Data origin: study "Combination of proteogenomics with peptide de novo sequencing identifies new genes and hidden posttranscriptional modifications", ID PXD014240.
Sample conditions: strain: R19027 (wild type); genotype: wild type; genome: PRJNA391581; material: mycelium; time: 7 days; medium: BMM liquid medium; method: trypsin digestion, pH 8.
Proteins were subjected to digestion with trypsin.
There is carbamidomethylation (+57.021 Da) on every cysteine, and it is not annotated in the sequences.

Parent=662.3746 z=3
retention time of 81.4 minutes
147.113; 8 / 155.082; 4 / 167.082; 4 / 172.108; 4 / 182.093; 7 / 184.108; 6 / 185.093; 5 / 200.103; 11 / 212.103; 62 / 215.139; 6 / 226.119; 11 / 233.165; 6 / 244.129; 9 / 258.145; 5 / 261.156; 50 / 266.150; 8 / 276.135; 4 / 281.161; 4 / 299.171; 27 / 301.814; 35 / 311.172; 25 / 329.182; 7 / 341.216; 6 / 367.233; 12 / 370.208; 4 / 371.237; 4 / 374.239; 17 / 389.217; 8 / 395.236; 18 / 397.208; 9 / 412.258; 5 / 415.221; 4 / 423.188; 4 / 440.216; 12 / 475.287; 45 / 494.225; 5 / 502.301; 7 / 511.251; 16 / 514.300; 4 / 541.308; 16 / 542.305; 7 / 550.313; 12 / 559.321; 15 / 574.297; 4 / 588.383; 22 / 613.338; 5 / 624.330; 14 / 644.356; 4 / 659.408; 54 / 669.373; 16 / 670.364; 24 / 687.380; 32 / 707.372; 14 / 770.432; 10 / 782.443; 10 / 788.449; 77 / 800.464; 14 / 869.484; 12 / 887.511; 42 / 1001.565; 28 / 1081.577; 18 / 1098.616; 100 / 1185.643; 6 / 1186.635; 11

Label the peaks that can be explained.
147.113 y1
261.156 y2
374.239 y3
475.287 y4
659.408 y6
788.449 y7
1001.565 y9
1098.616 y10
1185.643 y11
200.103 b2
299.171 b3
412.258 b4
559.321 b5
687.380 b7
800.464 b8
887.511 b9
244.129 y2-NH3
770.432 y7-H2O
182.093 b2-H2O
281.161 b3-H2O
395.236 b4-NH3
541.308 b5-H2O
542.305 b5-NH3
613.338 b6-NH3
669.373 b7-H2O
670.364 b7-NH3
782.443 b8-H2O
869.484 b9-H2O
1081.577 b11-NH3
172.108 a2
167.082 int. SP-H2O
184.108 int. PN-CO
185.093 int. SP
212.103 int. PN
215.139 int. IT
258.145 int. GLS
276.135 int. FAG
311.172 int. PNV
329.182 int. TIN
389.217 int. IFAG
415.221 int. EAIT
440.216 int. PNVE
511.251 int. PNVEA
624.330 int. PNVEAI

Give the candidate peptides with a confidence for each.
{"QAVIFAGLSPNVEAITINK": "99%"}

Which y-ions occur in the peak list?
y1, y2, y3, y4, y6, y7, y9, y10 and y11.

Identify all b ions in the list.
b2, b3, b4, b5, b7, b8 and b9.